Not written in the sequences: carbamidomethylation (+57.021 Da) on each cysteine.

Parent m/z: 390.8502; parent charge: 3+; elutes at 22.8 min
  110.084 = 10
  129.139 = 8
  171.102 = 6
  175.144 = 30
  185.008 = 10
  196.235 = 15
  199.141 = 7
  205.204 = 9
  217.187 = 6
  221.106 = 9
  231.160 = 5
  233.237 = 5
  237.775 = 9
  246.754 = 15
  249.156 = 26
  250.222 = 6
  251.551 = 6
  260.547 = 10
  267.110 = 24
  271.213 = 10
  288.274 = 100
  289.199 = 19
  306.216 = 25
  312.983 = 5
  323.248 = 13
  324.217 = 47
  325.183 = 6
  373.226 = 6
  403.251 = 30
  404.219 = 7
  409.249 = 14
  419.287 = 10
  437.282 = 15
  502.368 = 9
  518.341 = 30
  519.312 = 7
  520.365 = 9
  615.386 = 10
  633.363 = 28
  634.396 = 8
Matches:
- EHGITDDDLR [low]
Precursor neutral mass: 1169.529 Da
Peak labels:
  110.084 = 10 (?)
  129.139 = 8 (?)
  171.102 = 6 (?)
  175.144 = 30 (?)
  185.008 = 10 (?)
  196.235 = 15 (?)
  199.141 = 7 (?)
  205.204 = 9 (?)
  217.187 = 6 (?)
  221.106 = 9 (?)
  231.160 = 5 (?)
  233.237 = 5 (?)
  237.775 = 9 (?)
  246.754 = 15 (?)
  249.156 = 26 (?)
  250.222 = 6 (?)
  251.551 = 6 (?)
  260.547 = 10 (?)
  267.110 = 24 (b2)
  271.213 = 10 (?)
  288.274 = 100 (?)
  289.199 = 19 (?)
  306.216 = 25 (?)
  312.983 = 5 (?)
  323.248 = 13 (?)
  324.217 = 47 (?)
  325.183 = 6 (?)
  373.226 = 6 (?)
  403.251 = 30 (?)
  404.219 = 7 (?)
  409.249 = 14 (?)
  419.287 = 10 (?)
  437.282 = 15 (?)
  502.368 = 9 (?)
  518.341 = 30 (?)
  519.312 = 7 (?)
  520.365 = 9 (?)
  615.386 = 10 (?)
  633.363 = 28 (?)
  634.396 = 8 (?)

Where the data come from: Sample details: run type: standard. The fragments were produced by HCD. No biological sample was used; the peptides were synthesised.